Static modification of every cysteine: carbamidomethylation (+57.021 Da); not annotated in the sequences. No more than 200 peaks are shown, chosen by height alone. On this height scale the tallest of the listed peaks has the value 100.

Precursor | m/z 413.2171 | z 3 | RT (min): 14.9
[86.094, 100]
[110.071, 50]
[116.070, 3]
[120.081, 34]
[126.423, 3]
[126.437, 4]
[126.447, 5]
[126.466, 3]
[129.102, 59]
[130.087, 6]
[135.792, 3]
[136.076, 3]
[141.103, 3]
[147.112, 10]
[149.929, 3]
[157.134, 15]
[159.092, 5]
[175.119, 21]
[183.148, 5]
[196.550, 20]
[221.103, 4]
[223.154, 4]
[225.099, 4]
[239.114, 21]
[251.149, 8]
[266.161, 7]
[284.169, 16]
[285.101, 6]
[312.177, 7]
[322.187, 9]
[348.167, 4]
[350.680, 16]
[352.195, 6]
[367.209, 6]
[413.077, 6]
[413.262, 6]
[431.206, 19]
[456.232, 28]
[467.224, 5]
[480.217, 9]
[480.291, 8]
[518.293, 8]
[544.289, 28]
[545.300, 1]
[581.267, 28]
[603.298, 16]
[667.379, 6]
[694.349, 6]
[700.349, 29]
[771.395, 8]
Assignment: THLDNIIM(ox)HK (99%)
Calculated mass: 1236.6285 Da; Error: +0.8 ppm; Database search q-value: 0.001; Observed mass: 1236.629 Da; Specificity: one end was not made by the enzyme
Ions assigned: y1 (147.11), y2 (284.17), y3 (431.21), y4 (544.29), b2 (239.11), b3 (352.20), b4 (467.22), b5 (581.27), b6 (694.35), y1-18 (129.10), y1-17 (130.09), y2-18 (266.16), y3-64 (367.21), y4-64 (480.29), b2-18 (221.10), int HL-28 (223.15), int HL (251.15), int M(ox)H (285.10), int HLDN (480.22), Imm-L/I (86.09), Imm-H (110.07)

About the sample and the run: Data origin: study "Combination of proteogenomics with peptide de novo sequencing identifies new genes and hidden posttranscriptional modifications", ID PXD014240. Sample source (organism): Sordaria macrospora. Sample details: strain: R19027 (wild type); genotype: wild type; genome: PRJNA391581; material: mycelium; time: 7 days; medium: BMM liquid medium; method: trypsin digestion, pH 8. enzyme=trypsin.